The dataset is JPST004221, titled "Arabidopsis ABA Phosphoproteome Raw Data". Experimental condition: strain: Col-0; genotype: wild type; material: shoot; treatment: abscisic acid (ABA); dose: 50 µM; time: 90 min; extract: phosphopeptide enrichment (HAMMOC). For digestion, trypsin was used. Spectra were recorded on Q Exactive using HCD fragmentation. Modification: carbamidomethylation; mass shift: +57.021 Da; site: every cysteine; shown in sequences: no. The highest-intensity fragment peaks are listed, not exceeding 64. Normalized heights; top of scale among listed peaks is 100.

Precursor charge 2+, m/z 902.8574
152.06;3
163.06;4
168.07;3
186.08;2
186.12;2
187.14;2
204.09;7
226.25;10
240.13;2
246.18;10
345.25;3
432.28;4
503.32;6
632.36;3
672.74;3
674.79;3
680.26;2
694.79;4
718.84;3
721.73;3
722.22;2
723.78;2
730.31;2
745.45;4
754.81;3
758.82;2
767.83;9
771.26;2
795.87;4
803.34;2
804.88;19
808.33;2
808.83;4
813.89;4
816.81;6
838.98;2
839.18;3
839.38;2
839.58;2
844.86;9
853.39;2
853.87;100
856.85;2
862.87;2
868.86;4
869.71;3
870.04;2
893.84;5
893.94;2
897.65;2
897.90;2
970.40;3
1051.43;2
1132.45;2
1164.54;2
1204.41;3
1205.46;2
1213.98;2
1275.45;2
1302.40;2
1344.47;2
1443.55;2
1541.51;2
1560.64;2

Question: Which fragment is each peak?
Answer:
mz,ion
246.18,y2
345.25,y3
432.28,y4
503.32,y5
632.36,y6
745.45,y7
1164.54,y10
723.78,y12²⁺
816.81,y14²⁺
1302.40,b11
674.79,y12-H3PO4²⁺
767.83,y14-H3PO4²⁺
803.34,y15-H3PO4²⁺
680.26,b7-H3PO4
1204.41,b11-H3PO4
1275.45,b12-H3PO4
721.73,b13-H2O²⁺
1541.51,b14-H2O
771.26,b14-H2O²⁺
853.87,parent-H3PO4²⁺

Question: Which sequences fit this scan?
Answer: TAGES[Phospho]DHS[Phospho]DLEASVVK (confidence 0.99)

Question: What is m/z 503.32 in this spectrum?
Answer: At m/z 503.32: y5, corresponding to the last 5 residues (ASVVK), charge 1+.

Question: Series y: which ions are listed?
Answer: y2, y3, y4, y5, y6, y7, y10, y12 and y14.

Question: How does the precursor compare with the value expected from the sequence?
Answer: Expected m/z 902.8555; deviation +2.1 ppm.